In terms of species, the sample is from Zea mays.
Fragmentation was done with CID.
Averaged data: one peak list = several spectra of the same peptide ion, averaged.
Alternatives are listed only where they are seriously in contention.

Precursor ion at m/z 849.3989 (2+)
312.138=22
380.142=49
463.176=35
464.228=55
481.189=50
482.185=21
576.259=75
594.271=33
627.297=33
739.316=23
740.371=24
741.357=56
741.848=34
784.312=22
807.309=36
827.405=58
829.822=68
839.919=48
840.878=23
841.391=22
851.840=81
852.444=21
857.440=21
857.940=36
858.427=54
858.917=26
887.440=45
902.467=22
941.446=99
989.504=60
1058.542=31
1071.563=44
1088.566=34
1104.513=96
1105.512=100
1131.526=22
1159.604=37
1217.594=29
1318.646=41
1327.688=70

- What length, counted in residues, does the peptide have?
  14 residues long.

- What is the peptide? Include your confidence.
  SEYTLYNSYLSETK
Confidence in the match: 99%

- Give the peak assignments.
  b3 380.142
b4-H2O 463.176
y4 464.228
b4 481.189
b4+i 482.185
b5-H2O 576.259
b5 594.271
b6-H2O 739.316
y6 740.371
y12^2 741.357
y12^2+i 741.848
y7 827.405
precursor-NH3^2 840.878
precursor-NH3^2+i 841.391
y8 941.446
y9 1104.513
y9+i 1105.512
y10 1217.594
y11 1318.646

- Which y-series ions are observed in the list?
  y4, y6, y7, y8, y9, y10, y11 and y12.